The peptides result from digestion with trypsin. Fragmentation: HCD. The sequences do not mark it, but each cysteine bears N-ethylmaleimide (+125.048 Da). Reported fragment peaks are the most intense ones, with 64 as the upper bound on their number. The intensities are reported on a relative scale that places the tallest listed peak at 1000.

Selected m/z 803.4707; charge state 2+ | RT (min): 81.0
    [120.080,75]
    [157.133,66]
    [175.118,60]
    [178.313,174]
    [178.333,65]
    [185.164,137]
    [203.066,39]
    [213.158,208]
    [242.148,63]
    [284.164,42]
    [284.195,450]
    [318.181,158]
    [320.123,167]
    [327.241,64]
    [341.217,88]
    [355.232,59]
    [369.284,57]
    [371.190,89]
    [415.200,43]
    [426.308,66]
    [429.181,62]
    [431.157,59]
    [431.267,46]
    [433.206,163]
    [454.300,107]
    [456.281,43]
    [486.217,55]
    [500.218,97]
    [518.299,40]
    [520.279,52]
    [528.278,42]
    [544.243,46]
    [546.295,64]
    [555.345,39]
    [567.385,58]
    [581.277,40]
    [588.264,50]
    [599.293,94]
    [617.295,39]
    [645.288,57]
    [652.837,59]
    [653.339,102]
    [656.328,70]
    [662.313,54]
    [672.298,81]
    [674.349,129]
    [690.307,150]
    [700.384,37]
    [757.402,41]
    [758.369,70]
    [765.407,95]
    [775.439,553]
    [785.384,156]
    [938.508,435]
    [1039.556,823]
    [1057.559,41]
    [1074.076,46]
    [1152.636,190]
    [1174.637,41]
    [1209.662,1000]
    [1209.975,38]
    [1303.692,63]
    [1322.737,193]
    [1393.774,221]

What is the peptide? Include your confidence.
LVAIGITYPYQVIR
How sure: near certain, 99%
Could also be: none close

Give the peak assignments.
* 175.118 = y1
* 185.164 = a2
* 213.158 = b2
* 242.148 = int(AIG)
* 284.195 = b3
* 341.217 = int(QVI)
* 355.232 = int(AIGI)
* 426.308 = a5
* 454.300 = b5
* 520.279 = y8(2+)
* 567.385 = b6
* 775.439 = y6
* 938.508 = y7
* 1039.556 = y8
* 1152.636 = y9
* 1209.662 = y10
* 1322.737 = y11
* 1393.774 = y12